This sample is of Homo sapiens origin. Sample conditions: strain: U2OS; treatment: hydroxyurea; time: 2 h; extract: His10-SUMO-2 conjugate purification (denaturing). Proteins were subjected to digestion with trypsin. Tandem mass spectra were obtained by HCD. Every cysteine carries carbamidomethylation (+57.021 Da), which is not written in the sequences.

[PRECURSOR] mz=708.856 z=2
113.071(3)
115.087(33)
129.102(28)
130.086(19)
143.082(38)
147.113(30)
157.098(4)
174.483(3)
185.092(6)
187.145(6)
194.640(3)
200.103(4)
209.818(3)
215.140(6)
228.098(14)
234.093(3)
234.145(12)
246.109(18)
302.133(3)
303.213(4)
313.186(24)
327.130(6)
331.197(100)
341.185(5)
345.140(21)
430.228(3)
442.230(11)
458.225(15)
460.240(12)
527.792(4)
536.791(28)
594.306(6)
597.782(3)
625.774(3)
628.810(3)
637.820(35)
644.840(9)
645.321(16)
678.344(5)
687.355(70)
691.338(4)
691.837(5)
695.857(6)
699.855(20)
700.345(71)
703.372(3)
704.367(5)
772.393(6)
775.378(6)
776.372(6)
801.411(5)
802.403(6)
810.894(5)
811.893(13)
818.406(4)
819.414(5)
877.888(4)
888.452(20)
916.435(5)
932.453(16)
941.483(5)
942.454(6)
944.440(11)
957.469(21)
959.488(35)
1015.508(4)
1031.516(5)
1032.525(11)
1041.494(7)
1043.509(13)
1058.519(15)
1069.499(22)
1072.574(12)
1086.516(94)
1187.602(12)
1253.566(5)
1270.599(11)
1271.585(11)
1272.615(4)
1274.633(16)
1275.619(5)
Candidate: (+43.01)-VSDLASRGQEPSK
Match probability: 99%
Other possibilities: none found
Modified residues: carbamylation on the N-terminus; Theoretical neutral mass: 1415.7005 Da; Protein: Nucleosome-remodeling factor subunit BPTF (BPTF, Q12830)
Peak assignments: 115.087 a1+; 129.102 y1-H2O+; 130.086 y1-NH3+; 143.082 b1+; 147.113 y1+; 157.098 int(PS-CO); 185.092 int(PS); 234.145 y2+; 313.186 y3-H2O+; 327.130 b3-H2O+; 331.197 y3+; 345.140 b3+; 430.228 a4+; 442.230 y4-H2O+; 458.225 b4+; 460.240 y4+; 536.791 y10++; 594.306 y11++; 628.810 y12-H2O++; 637.820 y12++; 645.321 y6+; 699.855 prec-H2O++; 700.345 prec-NH3++; 772.393 b7+; 888.452 y8+; 941.483 y9-H2O+; 942.454 y9-NH3+; 957.469 b9+; 959.488 y9+; 1058.519 a10+; 1069.499 b10-NH3+; 1072.574 y10+; 1086.516 b10+; 1187.602 y11+; 1253.566 b12-NH3+; 1270.599 b12+; 1274.633 y12+